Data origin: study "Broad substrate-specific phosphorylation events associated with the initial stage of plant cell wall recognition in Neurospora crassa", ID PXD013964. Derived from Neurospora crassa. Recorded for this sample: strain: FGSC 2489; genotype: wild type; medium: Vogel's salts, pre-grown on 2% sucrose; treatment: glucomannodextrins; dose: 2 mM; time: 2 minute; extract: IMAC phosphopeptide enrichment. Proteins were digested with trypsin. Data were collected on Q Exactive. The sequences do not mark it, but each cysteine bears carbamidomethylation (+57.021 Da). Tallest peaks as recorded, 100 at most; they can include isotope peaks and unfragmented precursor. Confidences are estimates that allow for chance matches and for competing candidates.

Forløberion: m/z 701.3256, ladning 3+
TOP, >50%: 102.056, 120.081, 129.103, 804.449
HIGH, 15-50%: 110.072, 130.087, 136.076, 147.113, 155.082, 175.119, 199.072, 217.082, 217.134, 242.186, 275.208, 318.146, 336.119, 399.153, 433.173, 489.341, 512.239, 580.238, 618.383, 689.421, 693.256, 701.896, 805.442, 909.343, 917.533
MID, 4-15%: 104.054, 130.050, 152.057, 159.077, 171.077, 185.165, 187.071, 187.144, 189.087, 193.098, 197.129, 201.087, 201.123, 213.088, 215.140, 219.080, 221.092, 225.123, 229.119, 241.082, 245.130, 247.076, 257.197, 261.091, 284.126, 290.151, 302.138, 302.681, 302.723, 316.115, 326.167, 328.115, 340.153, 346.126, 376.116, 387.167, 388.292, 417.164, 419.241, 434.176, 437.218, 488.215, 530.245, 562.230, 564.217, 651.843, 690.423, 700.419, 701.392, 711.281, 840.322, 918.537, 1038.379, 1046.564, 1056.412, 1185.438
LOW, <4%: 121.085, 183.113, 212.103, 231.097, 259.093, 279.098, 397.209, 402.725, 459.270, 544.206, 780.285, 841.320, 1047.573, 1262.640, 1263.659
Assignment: FPGYDMESEELDAETLKK (confidence 98%)
Modifications: none
Calculated monoisotopic mass: 2100.9562 Da
Bond coverage: 13 of 17
Protein: Large ribosomal subunit protein uL18 (rpl-5, O59953)
Position in protein: 183-200
Protein's organism: Neurospora crassa
Measured neutral mass: 2100.955 Da
Order not fixed by the main ion series: F1-P2, G3-D5, S8-E9
Peak annotations:
y1 147.11
y2 275.21
y3 388.29
y4 489.34
y5 618.38
y6 689.42
y7 804.45
y7^2+ 402.73
y8 917.53
y8^2+ 459.27
y9 1046.56
y11 1262.64
b2 245.13
b5 580.24
b6 711.28
b7 840.32
b9 1056.41
b10 1185.44
y1-18 129.10
y1-17 130.09
y2-18 257.20
b5-18 562.23
b8-18 909.34
b9-18 1038.38
a2 217.13
internal DAE 316.12
internal PGY 318.15
internal ESE-18 328.12
internal GYD 336.12
internal ESE 346.13
internal DME 376.12
internal DAET 417.16
internal PGYD 433.17
internal PGYDM 564.22
internal PGYDME 693.26
imm(E) 102.06
imm(M) 104.05
imm(F) 120.08
imm(Y) 136.08
imm(F) iso1 121.09
internal PGYD iso1 434.18
y6 iso1 690.42
b7 iso1 841.32
y8 iso1 918.54
y9 iso1 1047.57